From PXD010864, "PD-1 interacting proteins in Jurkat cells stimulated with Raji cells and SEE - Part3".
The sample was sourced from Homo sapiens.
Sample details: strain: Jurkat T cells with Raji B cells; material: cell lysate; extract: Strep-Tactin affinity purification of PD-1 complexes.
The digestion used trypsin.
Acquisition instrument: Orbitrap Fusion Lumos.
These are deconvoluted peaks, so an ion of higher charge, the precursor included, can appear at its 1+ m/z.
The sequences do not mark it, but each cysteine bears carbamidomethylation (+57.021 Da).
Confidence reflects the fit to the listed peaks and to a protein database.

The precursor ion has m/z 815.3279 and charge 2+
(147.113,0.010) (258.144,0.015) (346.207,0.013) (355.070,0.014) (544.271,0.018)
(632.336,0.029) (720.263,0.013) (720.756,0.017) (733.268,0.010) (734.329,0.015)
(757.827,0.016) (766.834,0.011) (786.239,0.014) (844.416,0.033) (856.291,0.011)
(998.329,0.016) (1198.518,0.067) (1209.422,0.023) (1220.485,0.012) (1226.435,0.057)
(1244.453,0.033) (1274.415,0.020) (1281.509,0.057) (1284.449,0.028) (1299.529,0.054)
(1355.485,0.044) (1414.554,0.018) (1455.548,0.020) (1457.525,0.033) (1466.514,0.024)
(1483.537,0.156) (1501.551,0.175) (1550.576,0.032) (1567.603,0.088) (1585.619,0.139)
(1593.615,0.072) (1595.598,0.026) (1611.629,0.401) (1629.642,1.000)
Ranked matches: no confident match